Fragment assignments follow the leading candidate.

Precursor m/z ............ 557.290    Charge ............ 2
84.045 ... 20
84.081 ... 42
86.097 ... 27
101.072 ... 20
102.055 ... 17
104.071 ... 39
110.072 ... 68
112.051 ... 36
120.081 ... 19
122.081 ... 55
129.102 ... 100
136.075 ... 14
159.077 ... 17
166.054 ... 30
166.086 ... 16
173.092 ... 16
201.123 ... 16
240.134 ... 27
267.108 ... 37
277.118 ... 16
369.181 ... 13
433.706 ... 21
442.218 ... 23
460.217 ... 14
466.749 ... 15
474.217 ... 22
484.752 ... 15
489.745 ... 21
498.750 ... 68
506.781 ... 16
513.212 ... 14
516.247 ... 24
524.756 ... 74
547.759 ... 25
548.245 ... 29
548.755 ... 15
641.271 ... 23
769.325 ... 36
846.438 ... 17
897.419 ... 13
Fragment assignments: {"b2 +HE": 267.108, "b4 +M(ox)V": 513.212, "b5 +Q": 641.271, "b6 +Q": 769.325, "b7 +K": 897.419, "b8 2+ +V": 498.750, "b8-H2O 2+": 489.745, "immonium E-H2O": 84.045, "immonium K-NH3": 84.081, "immonium Q": 101.072, "immonium E": 102.055, "immonium H": 110.072}
Proposed peptides:
1) HEM(ox)VQQKVV [firm, 99%]
Chemical formula: C47H80N14O15S; Theoretical neutral mass: 1112.5648 Da; Species: Homo sapiens; Measured neutral mass: 1112.565 Da; Residues the ladder does not order: H1-E2, M3-V4

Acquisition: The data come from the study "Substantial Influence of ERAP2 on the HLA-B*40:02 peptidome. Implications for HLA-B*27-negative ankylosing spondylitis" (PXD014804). Taxon: Homo sapiens. A protease was not used on the sample before the peptides were measured. These are HCD spectra acquired on Q Exactive.